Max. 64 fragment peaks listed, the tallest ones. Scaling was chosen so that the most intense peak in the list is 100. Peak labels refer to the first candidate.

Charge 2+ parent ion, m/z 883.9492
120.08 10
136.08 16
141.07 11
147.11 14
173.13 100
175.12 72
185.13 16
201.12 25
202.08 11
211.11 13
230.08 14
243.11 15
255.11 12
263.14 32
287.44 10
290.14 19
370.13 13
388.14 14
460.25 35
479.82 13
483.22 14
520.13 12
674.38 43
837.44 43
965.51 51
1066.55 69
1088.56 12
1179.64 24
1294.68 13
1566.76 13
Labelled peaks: 175.12 [y1 +R], 290.14 [y2 +D], 460.25 [y4 +AV], 674.38 [y6 +TL], 837.44 [y7 +Y], 965.51 [y8 +Q], 1066.55 [y9 +T], 1179.64 [y10 +L], 1294.68 [y11 +D], 1566.76 [y14 +GTN], 201.12 [b2 +SI], 173.13 [a2], 185.13 [internal-LA], 202.08 [internal-ND-28], 230.08 [internal-ND], 388.14 [internal-GTND], 136.08 [Imm-Y]
Potential peptides:
1) SIGTNDLTQYTLAVDR [very strong, 99%]
Modifications: none
Molecular formula: C75H123N21O28
Bonds covered: 10 of 15
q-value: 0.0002
Species: Proteus mirabilis
Observed mass: 1765.884 Da
Order not fixed by the main ion series: S1-I2, G3-N5, T11-L12, A13-V14

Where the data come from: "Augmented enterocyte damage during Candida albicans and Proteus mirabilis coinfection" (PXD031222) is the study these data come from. Species in the dataset: Candida albicans and Proteus mirabilis HI4320. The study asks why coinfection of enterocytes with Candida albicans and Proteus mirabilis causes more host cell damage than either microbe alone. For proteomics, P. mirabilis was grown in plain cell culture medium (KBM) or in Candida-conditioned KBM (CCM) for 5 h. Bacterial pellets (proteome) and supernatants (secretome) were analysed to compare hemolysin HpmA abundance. The protease here was trypsin. Source instrument: Q Exactive HF.